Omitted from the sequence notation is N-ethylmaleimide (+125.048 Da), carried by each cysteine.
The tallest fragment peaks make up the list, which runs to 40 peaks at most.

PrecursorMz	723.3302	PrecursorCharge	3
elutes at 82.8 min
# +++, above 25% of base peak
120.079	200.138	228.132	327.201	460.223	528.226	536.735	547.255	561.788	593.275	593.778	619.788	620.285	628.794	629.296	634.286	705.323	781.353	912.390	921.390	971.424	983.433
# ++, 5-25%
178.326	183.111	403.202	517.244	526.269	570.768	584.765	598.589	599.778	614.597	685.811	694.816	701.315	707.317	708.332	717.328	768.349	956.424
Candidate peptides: {"QVVPPQLQEIAMFSSGGGGGR plus an iron(III) ion in place of three protons (+52.911 Da), site not determined": 0.40}
Measured neutral mass: 2166.969 Da
Annotated peaks: y8 (634.286); y9 (781.353); y7 (547.255); y10 (912.390); y6 (460.223); b2 (228.132); a2 (200.138); imm. F (120.079); y18^2+ (921.390); y11 (983.433); b3 (327.201); precursor-18^3+ (717.328); y5 (403.202); y18^3+ (614.597)

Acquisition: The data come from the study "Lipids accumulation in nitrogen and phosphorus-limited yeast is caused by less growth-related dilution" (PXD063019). Organisms in this study: Yarrowia lipolytica and Rhodotorula toruloides. Sample details: strain: IFO0880; material: cells; method: label-free data-dependent acquisition, Orbitrap Fusion Lumos. Digestion was done with trypsin. Fragmentation was done with HCD.